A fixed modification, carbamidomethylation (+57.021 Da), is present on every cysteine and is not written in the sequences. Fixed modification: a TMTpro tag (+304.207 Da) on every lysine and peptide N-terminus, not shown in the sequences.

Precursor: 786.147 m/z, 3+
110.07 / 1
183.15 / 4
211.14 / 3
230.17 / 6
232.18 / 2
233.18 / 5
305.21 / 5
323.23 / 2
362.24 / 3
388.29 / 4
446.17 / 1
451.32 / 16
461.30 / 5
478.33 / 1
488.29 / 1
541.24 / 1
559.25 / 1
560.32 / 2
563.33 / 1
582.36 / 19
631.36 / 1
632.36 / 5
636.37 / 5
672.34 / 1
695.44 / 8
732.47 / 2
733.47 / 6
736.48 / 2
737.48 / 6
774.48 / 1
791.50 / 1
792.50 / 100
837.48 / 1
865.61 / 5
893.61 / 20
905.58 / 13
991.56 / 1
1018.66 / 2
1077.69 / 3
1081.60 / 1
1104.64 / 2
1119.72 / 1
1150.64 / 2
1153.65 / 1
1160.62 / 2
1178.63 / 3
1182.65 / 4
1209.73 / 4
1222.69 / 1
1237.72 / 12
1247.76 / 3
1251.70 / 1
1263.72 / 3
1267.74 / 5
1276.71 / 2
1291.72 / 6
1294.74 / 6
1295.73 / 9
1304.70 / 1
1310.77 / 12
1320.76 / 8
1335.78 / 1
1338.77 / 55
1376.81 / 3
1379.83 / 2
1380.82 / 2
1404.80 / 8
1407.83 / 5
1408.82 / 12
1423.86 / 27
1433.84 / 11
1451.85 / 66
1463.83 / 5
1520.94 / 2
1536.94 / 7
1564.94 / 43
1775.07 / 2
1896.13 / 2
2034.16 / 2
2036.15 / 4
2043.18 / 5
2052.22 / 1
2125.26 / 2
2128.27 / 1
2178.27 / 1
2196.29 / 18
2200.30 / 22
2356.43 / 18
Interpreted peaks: y1 +K at 451.32, y2 +M at 582.36, y3 +L at 695.44, y4 +P at 792.50, y5 +I at 905.58, y6 +I at 1018.66, y7 +T at 1119.72, y10 +PSC at 1463.83, y11 +K at 1896.13, b1 +G at 362.24, b2 +V at 461.30, b3 +K at 893.61, b5 +PS at 1077.69, b6 +C at 1237.72, b7 +T at 1338.77, b8 +I at 1451.85, b9 +I at 1564.94, b11 +PL at 1775.07, y4-H2O at 774.48, b7-H2O at 1320.76, b8-H2O at 1433.84, a3 at 865.61, a6 at 1209.73, a7 at 1310.77, a8 at 1423.86, a9 at 1536.94, prec at 2356.43, int. IP-CO at 183.15, int. IP at 211.14, int. PSCT at 446.17, int. PSCTI at 559.25, int. PSCTII at 672.34, intact tag at 305.21
Shortlist:
* GVKPSCTIIPLMK (confidence 99%)
Mods: only the fixed ones
Calculated mass: 2355.4204 Da
Protein: Fatty acid synthase (Fasn, P12785)
Protein's organism: Rattus norvegicus
Precursor neutral mass: 2355.419 Da

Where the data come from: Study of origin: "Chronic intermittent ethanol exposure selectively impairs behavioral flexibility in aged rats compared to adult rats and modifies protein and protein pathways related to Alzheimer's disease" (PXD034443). The sample was sourced from Rattus norvegicus. The sample: material: hippocampus; time: aged (70 weeks old at start); tmt mix: ethanol gavage and water gavage rats; fraction: 2. Digest: trypsin. Spectrometer: Q Exactive HF.